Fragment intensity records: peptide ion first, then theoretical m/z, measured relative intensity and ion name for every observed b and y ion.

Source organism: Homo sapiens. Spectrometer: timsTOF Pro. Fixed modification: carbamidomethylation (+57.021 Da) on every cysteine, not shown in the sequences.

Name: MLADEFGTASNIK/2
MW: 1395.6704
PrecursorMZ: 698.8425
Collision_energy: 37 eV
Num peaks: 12
245.132 92 b2
461.272 52 y4
532.309 29 y5
560.238 78 b5
633.357 100 y6
690.378 70 y7
764.328 80 b7
837.446 44 y8
966.489 67 y9
1081.516 63 y10
1152.553 55 y11
1265.637 79 y12

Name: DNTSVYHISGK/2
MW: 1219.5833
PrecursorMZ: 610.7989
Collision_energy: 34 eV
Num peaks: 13
230.077 100 b2
291.166 53 y3
331.125 93 b3
404.250 11 y4
418.157 55 b4
541.309 87 y5
704.373 9 y6
803.441 49 y7
817.348 8 b7
890.473 54 y8
930.432 8 b8
991.521 59 y9
1074.485 41 b10

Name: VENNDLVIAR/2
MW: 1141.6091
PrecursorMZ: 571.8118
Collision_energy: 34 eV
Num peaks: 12
246.156 95 y2
359.240 60 y3
457.204 47 b4
458.309 100 y4
571.393 90 y5
572.231 43 b5
685.315 44 b6
686.420 59 y6
800.462 81 y7
897.468 52 b8
914.505 97 y8
1043.548 46 y9

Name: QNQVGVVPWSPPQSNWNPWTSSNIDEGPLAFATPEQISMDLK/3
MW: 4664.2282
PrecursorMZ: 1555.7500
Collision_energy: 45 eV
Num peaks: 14
375.224 88 y3
470.236 100 b4
593.296 67 y5
626.326 81 b6
725.394 96 b7
859.445 85 y16^2
1008.526 28 b9
1060.534 57 y9
1095.558 56 b10
1138.559 61 y21^2
1161.582 62 y10
1232.599 73 y23^2
1374.165 60 y25^2
1450.725 26 y13

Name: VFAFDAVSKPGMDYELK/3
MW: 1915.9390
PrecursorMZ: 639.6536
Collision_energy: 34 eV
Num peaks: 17
247.144 57 b2
260.197 56 y2
334.169 7 y5^2
552.303 100 y4
584.289 7 y10^2
633.824 48 y11^2
651.314 59 b6
667.330 61 y5
726.856 53 y13^2
835.908 41 y15^2
837.414 70 b8
909.443 58 y16^2
952.444 62 y8
1080.539 61 y9
1167.571 22 y10
1266.640 44 y11
1337.677 24 y12

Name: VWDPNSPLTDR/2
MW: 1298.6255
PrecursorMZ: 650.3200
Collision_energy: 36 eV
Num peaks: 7
391.194 62 y3
401.182 44 b3
601.330 73 y5
688.362 80 y6
802.405 10 y7
899.458 92 y8
1014.485 100 y9

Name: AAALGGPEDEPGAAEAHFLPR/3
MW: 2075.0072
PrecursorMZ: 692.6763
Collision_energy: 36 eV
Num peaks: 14
385.256 55 y3
506.272 69 y9^2
583.309 100 y11^2
669.383 47 y5
705.344 44 y13^2
740.420 60 y6
818.392 16 y15^2
846.902 68 y16^2
869.463 64 y7
875.413 43 y17^2
931.955 73 y18^2
940.500 16 y8
1165.611 49 y11
1336.602 13 b15

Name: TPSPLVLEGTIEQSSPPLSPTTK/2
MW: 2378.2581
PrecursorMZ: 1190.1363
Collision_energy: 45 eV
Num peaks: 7
446.261 63 y4
595.345 66 b6
743.430 100 y7
840.483 94 y8
927.515 13 y9
995.541 89 b10
1108.625 30 b11

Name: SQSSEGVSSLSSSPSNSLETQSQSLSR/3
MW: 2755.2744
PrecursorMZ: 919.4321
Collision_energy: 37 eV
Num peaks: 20
262.151 87 y2
303.130 56 b3
375.235 100 y3
453.736 64 y8^2
462.267 34 y4
519.205 48 b5
618.315 27 y11^2
675.294 38 b7
677.358 27 y6
767.379 45 y14^2
805.416 53 y7
810.895 63 y15^2
849.358 54 b9
854.411 30 y16^2
897.927 47 y17^2
906.464 56 y8
1035.506 33 y9
1041.501 59 y20^2
1049.475 7 b11
1235.623 37 y11

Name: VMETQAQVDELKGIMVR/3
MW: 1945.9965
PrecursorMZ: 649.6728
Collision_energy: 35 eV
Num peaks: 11
405.228 36 y3
575.333 44 y5
679.877 71 y12^2
703.428 19 y6
743.906 100 y13^2
794.430 67 y14^2
858.951 64 y15^2
945.555 23 y8
1060.582 29 y9
1159.650 35 y10
1358.746 30 y12

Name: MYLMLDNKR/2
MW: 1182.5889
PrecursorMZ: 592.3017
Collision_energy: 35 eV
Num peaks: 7
295.111 81 b2
408.195 53 b3
532.284 67 y4
645.368 55 y5
776.408 100 y6
889.492 54 y7
1052.556 29 y8

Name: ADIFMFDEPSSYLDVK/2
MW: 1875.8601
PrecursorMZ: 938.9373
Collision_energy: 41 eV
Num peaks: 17
300.155 64 b3
361.208 50 y3
447.224 87 b4
474.292 31 y4
578.264 100 b5
637.356 63 y5
724.388 46 y6
725.333 72 b6
811.420 53 y7
840.360 49 b7
908.472 75 y8
969.402 37 b8
1037.515 35 y9
1152.542 69 y10
1153.487 42 b10
1299.610 56 y11
1577.719 41 y13

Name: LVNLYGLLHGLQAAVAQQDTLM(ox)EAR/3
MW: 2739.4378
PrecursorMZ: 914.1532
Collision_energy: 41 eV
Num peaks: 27
246.156 53 y2
327.203 57 b3
440.287 59 b4
522.234 44 y4
589.777 64 y10^2
603.350 45 b5
635.318 38 y5
661.385 49 b12^2
696.904 100 b13^2
710.348 61 y13^2
732.422 68 b14^2
736.366 42 y6
781.956 60 b15^2
851.393 74 y7
927.960 53 y17^2
945.533 62 b18^2
979.451 43 y8
1003.047 6 b19^2
1023.599 67 b9
1069.555 44 y20^2
1080.620 28 b10
1107.510 52 y9
1151.086 90 y21^2
1178.547 44 y10
1264.650 51 y23^2
1321.763 8 b12
1463.837 39 b14

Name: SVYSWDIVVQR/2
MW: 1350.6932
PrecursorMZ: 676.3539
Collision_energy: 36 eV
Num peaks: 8
402.246 58 y3
501.314 100 y4
614.398 46 y5
729.425 100 y6
738.309 84 b6
915.505 46 y7
1002.537 46 y8
1165.600 32 y9